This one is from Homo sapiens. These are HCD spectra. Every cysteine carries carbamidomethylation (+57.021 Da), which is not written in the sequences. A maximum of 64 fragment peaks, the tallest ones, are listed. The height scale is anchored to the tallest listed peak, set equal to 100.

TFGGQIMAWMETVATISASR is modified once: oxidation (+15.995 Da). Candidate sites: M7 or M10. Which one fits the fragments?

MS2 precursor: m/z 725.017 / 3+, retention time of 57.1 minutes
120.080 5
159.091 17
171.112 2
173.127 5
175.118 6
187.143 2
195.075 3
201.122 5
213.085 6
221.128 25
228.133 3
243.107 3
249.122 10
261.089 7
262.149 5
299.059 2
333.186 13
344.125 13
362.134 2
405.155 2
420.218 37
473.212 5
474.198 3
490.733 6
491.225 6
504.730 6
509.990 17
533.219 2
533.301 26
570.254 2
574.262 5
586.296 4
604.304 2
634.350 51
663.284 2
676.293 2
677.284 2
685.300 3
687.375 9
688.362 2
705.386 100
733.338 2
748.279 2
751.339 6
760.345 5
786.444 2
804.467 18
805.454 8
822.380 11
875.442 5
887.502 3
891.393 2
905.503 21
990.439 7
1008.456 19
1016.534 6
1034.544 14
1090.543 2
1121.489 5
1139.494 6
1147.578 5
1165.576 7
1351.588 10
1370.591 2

TFGGQIM[+15.9949]AWMETVATISASR, with M7 as the site. Checked against b(8) at 822.380, b(9) at 1008.456 and y(11) at 1165.576: M7 fits, no fit for M10.

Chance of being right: 99%
Annotation: 120.080 -> imm. F, 159.091 -> imm. W, 171.112 -> internal VA, 173.127 -> internal TV-CO, 175.118 -> y(1), 201.122 -> internal TV, 221.128 -> a(2), 243.107 -> internal GGQ, 249.122 -> b(2), 261.089 -> internal ME, 262.149 -> y(2), 333.186 -> y(3), 344.125 -> internal MET-H2O, 362.134 -> internal MET, 405.155 -> internal M[+15.9949]AW, 420.218 -> y(4), 473.212 -> b(5)-H2O, 474.198 -> b(5)-NH3, 491.225 -> b(5), 533.301 -> y(5), 586.296 -> b(6)-H2O, 604.304 -> b(6), 634.350 -> y(6), 687.375 -> y(7)-H2O, 688.362 -> y(7)-NH3, 705.386 -> y(7), 733.338 -> b(7)-H2O, 751.339 -> b(7), 786.444 -> y(8)-H2O, 822.380 -> b(8), 905.503 -> y(9), 990.439 -> b(9)-H2O, 1008.456 -> b(9), 1016.534 -> y(10)-H2O, 1034.544 -> y(10), 1121.489 -> b(10)-H2O, 1139.494 -> b(10), 1147.578 -> y(11)-H2O, 1165.576 -> y(11), 1351.588 -> b(12)-H2O